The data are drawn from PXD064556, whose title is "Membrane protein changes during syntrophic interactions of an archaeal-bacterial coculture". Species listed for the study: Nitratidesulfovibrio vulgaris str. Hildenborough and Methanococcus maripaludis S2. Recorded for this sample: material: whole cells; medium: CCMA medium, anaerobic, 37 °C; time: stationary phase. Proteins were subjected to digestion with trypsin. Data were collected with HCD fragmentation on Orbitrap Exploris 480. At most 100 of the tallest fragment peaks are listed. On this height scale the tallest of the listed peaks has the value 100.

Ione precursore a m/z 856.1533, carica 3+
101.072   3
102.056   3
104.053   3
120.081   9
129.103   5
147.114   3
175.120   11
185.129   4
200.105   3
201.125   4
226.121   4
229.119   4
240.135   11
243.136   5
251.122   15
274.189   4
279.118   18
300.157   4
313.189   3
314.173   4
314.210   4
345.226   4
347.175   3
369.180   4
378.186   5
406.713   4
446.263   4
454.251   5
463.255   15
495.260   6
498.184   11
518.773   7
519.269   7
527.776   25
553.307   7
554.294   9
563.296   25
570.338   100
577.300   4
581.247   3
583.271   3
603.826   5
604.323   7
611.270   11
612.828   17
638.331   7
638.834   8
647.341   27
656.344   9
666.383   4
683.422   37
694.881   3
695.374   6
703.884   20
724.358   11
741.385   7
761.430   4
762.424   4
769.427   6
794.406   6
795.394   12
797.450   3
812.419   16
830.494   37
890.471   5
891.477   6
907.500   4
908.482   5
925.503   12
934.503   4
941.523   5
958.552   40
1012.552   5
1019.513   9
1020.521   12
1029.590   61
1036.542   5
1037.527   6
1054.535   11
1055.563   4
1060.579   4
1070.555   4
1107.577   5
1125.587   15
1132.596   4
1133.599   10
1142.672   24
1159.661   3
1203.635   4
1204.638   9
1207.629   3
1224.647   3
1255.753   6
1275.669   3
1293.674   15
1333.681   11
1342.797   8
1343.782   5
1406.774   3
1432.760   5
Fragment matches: 175.120 (y1+), 274.189 (y2+), 345.226 (y3+), 570.338 (y5+), 683.422 (y6+), 830.494 (y7+), 958.552 (y8+), 1029.590 (y9+), 1142.672 (y10+), 1255.753 (y11+), 1342.797 (y12+), 226.121 (b2+), 741.385 (b7+), 812.419 (b8+), 925.503 (b9+), 1125.587 (b11+), 1224.647 (b12+), 553.307 (y5-NH3+), 941.523 (y8-NH3+), 498.184 (b5-NH3+), 611.270 (b6-NH3+), 724.358 (b7-NH3+), 794.406 (b8-H2O+), 795.394 (b8-NH3+), 907.500 (b9-H2O+), 908.482 (b9-NH3+), 1036.542 (b10-H2O+), 1037.527 (b10-NH3+), 1107.577 (b11-H2O+), 1207.629 (b12-NH3+), 1293.674 (b13-H2O+), 101.072 (a1+), 185.129 (internal LA), 200.105 (internal AQ), 201.125 (internal SL), 229.119 (internal DL), 243.136 (internal LE), 300.157 (internal EAV), 313.189 (internal LAQ), 314.173 (internal ALE), 314.210 (internal SLL), 347.175 (internal AQF), 102.056 (Imm-E), 120.081 (Imm-F)
Best hit: QPSSDLLALEAVSLLAQFLPQAVR
Probability correct: 99%
Modifications: none | Chemical formula: C116H192N30O35 | Share of listed intensity explained: 56% | Bonds covered: 16 of 23 | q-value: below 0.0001 | Taxon: Nitratidesulfovibrio vulgaris | Measured neutral mass: 2565.438 Da
Another precursor seems to contribute: MFVEALEEIAMDIAK (2+, m/z 855.43): 147.114 (y1+), 279.118 (b2+), 378.186 (b3+), 446.263 (y4+), 577.300 (y5+), 761.430 (y7+), 890.471 (y8+), 1019.513 (y9+), 1132.596 (y10+), 1203.635 (y11+)